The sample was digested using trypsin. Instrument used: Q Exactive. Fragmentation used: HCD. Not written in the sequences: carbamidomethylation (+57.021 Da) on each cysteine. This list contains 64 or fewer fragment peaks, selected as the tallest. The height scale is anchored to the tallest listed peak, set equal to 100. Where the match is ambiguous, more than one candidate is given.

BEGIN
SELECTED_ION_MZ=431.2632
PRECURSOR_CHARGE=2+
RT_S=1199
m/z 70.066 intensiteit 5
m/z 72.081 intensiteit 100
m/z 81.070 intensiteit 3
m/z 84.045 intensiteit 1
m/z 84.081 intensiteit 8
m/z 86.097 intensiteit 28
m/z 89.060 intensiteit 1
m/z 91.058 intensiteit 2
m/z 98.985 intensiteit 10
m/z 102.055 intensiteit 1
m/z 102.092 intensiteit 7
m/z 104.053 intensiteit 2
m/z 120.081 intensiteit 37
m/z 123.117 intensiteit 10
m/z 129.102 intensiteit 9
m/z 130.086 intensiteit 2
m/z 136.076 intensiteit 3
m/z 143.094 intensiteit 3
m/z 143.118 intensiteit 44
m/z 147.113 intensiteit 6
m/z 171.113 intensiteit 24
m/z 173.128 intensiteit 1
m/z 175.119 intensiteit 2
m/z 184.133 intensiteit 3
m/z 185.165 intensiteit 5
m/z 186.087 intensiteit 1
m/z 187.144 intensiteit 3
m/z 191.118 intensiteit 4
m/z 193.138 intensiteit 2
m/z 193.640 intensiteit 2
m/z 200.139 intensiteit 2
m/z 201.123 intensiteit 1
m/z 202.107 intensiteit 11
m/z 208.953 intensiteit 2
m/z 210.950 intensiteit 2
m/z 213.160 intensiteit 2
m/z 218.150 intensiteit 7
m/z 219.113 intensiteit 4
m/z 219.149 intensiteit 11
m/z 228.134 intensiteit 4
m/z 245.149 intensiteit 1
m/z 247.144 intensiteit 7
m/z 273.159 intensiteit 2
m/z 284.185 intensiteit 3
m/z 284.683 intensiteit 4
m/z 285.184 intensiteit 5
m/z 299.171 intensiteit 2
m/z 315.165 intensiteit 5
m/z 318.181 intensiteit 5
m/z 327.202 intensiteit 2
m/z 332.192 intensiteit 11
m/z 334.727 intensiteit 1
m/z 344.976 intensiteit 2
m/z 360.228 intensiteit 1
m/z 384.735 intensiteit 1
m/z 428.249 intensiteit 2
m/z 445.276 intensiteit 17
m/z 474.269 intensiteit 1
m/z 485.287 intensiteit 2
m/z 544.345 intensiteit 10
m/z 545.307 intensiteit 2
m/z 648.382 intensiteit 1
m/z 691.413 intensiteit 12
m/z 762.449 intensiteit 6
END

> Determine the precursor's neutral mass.
M = (m/z − 1.00728) × 2 = 860.512 Da.

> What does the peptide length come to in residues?
Length: 8 residues.

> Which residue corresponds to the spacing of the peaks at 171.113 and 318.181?
Here the gap is 147.068, a match for phenylalanine (F) with its residue mass of 147.068.

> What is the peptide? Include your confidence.
VAFVLNAK
Confidence: 0.99
Alternatives: nothing close

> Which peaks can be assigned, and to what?
m/z 72.081: imm V
m/z 84.081: imm K-NH3
m/z 86.097: imm L/I
m/z 120.081: imm F
m/z 129.102: y1-H2O
m/z 130.086: y1-NH3
m/z 143.118: a2
m/z 147.113: y1
m/z 171.113: b2
m/z 185.165: internal VL-CO
m/z 186.087: internal NA
m/z 191.118: internal AF-CO
m/z 200.139: y2-H2O
m/z 201.123: y2-NH3
m/z 213.160: internal VL
m/z 218.150: y2
m/z 219.113: internal AF
m/z 219.149: internal FV-CO
m/z 228.134: internal LN
m/z 247.144: internal FV
m/z 299.171: internal LNA
m/z 315.165: y3-NH3
m/z 318.181: b3
m/z 327.202: internal VLN
m/z 332.192: y3
m/z 360.228: internal FVL
m/z 428.249: y4-NH3
m/z 445.276: y4
m/z 474.269: internal FVLN
m/z 544.345: y5
m/z 691.413: y6
m/z 762.449: y7